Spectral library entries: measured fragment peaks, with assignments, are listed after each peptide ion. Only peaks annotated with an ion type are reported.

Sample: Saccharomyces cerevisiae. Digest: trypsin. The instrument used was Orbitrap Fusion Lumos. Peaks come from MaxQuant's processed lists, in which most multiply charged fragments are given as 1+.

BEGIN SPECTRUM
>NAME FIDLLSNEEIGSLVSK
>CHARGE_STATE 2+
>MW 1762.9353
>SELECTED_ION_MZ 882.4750
m/z 199.180; rel 6.9; assignment int(LL-CO)
m/z 201.124; rel 16.2; assignment int(LS)
m/z 227.176; rel 5.5; assignment int(LL)
m/z 229.118; rel 18.7; assignment int(ID)
m/z 233.165; rel 53.2; assignment a_2
m/z 234.145; rel 24.6; assignment y_2
m/z 261.160; rel 31.7; assignment b_2
m/z 333.214; rel 10.4; assignment y_3
m/z 342.200; rel 35.9; assignment int(IDL)
m/z 376.187; rel 90.5; assignment b_3
m/z 446.299; rel 9.2; assignment y_4
m/z 461.277; rel 11.2; assignment a_4
m/z 489.272; rel 21.5; assignment b_4
m/z 590.352; rel 37.1; assignment y_6
m/z 602.351; rel 8.4; assignment b_5
m/z 703.437; rel 16.6; assignment y_7
m/z 832.478; rel 16.6; assignment y_8
m/z 932.467; rel 9.8; assignment b_8
m/z 961.519; rel 15.7; assignment y_9
m/z 1075.563; rel 24.4; assignment y_10
m/z 1144.590; rel 8.0; assignment y_11-H2O
m/z 1145.574; rel 7.9; assignment y_11-NH3
m/z 1162.597; rel 100.0; assignment y_11
m/z 1275.681; rel 48.3; assignment y_12
m/z 1388.770; rel 12.6; assignment y_13
m/z 1503.790; rel 37.4; assignment y_14
END SPECTRUM
Probability correct: 99%

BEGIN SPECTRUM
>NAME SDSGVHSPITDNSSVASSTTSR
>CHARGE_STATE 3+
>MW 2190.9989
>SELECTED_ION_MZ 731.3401
m/z 189.088; rel 2.0; assignment int(ST)
m/z 202.082; rel 4.2; assignment int(NS)
m/z 203.066; rel 2.8; assignment b_2
m/z 217.082; rel 3.6; assignment int(TD)
m/z 331.123; rel 3.6; assignment int(TDN)
m/z 363.199; rel 2.5; assignment y_3
m/z 446.189; rel 2.8; assignment b_5
m/z 464.246; rel 4.5; assignment y_4
m/z 482.229; rel 2.5; assignment b_10-H2O++
m/z 551.279; rel 17.6; assignment y_5
m/z 583.250; rel 7.2; assignment b_6
m/z 638.311; rel 49.4; assignment y_6
m/z 640.281; rel 4.5; assignment b_13-H2O++
m/z 649.288; rel 5.5; assignment b_13++
m/z 652.268; rel 3.0; assignment b_7-H2O
m/z 670.282; rel 11.3; assignment b_7
m/z 691.337; rel 5.5; assignment y_7-H2O
m/z 709.349; rel 100.0; assignment y_7
m/z 808.419; rel 33.2; assignment y_8
m/z 852.420; rel 2.7; assignment a_9
m/z 862.407; rel 3.1; assignment b_9-H2O
m/z 877.440; rel 2.9; assignment y_9-H2O
m/z 880.417; rel 27.3; assignment b_9
m/z 895.450; rel 30.1; assignment y_9
m/z 963.452; rel 5.6; assignment b_10-H2O
m/z 964.471; rel 2.8; assignment y_10-H2O
m/z 981.464; rel 5.6; assignment b_10
m/z 982.479; rel 8.9; assignment y_10
m/z 1096.497; rel 19.7; assignment b_11
m/z 1210.534; rel 3.0; assignment b_12
m/z 1297.568; rel 3.8; assignment b_13
m/z 1366.591; rel 11.3; assignment b_14-H2O
END SPECTRUM
Probability correct: 99%